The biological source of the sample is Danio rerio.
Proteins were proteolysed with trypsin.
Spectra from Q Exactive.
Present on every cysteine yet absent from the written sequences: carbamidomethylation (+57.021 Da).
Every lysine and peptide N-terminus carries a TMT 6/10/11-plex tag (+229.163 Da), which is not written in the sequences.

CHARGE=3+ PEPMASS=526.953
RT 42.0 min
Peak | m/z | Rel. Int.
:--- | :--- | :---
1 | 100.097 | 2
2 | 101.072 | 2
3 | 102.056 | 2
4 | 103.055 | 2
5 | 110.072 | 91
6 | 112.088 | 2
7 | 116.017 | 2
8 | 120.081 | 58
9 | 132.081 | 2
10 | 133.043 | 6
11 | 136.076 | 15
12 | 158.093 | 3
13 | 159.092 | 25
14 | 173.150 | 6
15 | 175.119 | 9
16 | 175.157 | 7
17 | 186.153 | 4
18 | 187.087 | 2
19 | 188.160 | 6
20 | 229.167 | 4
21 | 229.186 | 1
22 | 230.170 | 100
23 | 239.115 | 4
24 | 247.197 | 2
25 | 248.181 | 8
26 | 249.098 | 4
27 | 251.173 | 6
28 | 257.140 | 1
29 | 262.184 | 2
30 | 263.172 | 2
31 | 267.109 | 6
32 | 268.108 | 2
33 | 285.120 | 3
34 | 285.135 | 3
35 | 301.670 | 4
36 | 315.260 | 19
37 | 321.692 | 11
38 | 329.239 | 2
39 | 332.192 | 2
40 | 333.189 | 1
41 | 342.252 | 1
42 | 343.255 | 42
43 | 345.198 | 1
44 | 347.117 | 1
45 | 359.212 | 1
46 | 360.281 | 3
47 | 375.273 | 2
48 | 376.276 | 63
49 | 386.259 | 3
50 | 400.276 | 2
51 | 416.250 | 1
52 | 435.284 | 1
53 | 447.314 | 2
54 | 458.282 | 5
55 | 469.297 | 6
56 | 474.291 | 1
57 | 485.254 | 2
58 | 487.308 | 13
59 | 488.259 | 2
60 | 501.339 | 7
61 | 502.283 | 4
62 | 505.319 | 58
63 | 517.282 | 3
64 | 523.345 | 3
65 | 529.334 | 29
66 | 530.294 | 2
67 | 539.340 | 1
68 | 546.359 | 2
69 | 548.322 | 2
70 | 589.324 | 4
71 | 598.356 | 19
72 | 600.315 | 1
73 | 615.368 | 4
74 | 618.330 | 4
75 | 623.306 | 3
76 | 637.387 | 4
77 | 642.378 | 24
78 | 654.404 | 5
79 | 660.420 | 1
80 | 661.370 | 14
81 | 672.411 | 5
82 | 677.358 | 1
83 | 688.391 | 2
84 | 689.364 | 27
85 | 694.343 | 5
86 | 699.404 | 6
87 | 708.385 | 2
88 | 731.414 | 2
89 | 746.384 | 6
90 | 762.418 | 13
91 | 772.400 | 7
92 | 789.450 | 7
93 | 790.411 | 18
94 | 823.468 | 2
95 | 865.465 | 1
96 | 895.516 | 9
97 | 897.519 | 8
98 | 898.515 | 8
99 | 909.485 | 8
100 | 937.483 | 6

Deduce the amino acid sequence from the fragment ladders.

At charge 3+, a precursor m/z of 526.953 gives a neutral mass of 1577.837 Da.

Series: y; read from: C-terminus; start: water plus a proton (19.018):
y1 376.276: +357.258 = K(+229.16)
y2 505.319: +129.043 = E
y3 642.378: +137.059 = H
y4 789.450: +147.072 = F
How far from the last y ion to MH+? 789.39 = a gap (residues unknown)

b series, reading in from the N-terminus, initial value a proton (1.007):
b1 343.255: +342.248 = L/I with the terminal +229.16
b2 529.334: +186.079 = W
b3 689.364: +160.030 = C(+57.02)
b4 790.411: +101.047 = T
b5 937.483: +147.072 = F
Interval from the last b ion to the full peptide (MH+ less H2O): 623.35 = a gap (residues unknown)

For the matched peptide, LWCTFHEK, the calculated mass is 1577.843 Da. These steps cannot tell L from I.

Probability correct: 99%
Peak labels: 230.170 -> cleaved tag, 110.072 -> imm H, 376.276 -> y1, 505.319 -> y2, 120.081 -> imm F, 343.255 -> b1, 529.334 -> b2, 689.364 -> b3, 159.092 -> imm W, 642.378 -> y3, 315.260 -> a1, 790.411 -> b4, 661.370 -> a3, 487.308 -> y2-H2O, 762.418 -> a4, 321.692 -> y3²⁺, 909.485 -> a5, 501.339 -> a2, 772.400 -> b4-H2O, 789.450 -> y4, 937.483 -> b5, 267.109 -> int. HE, 133.043 -> imm C(cam), 239.115 -> int. HE-CO, 249.098 -> int. HE-H2O, 285.135 -> int. FH, 102.056 -> imm E, 257.140 -> int. FH-CO, 347.117 -> int. WC
Likely interfering peptide: SAETLWGVQK (3+), giving 517.282 -> b3, 618.330 -> b4, 660.420 -> y4, 731.414 -> b5